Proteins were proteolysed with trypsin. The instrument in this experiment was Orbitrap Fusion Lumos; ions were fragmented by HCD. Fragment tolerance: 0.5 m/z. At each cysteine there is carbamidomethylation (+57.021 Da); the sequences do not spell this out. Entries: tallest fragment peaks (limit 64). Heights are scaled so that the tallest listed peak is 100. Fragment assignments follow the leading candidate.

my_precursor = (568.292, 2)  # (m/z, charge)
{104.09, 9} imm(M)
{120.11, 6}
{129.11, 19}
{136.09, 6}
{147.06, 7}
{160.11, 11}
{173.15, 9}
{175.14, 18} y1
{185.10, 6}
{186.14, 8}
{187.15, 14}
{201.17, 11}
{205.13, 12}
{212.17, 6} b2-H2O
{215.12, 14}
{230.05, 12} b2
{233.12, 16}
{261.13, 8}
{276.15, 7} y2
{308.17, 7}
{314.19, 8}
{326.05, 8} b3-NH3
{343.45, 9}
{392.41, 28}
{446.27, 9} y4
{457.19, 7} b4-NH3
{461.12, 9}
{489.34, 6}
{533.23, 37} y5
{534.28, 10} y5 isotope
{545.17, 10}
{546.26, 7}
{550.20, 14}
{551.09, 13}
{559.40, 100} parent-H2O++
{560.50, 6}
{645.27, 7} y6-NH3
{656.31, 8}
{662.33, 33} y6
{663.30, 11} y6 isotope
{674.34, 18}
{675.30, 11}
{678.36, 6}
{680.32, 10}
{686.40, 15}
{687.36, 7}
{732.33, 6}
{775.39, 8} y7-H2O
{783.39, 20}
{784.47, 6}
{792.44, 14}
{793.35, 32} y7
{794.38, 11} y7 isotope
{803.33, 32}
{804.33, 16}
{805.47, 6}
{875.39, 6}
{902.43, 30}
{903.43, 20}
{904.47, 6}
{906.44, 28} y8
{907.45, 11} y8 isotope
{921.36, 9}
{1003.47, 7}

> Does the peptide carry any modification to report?
Negative.

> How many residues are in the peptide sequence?
10 residues.

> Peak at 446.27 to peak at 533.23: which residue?
Observed difference: 86.96. Matching residue: serine (S). Residue mass: 87.03.

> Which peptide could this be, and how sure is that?
QTLMESGITR
ID confidence: 99%

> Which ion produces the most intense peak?
What appears at m/z 559.40 is parent-H2O++, namely the whole peptide after loss of water.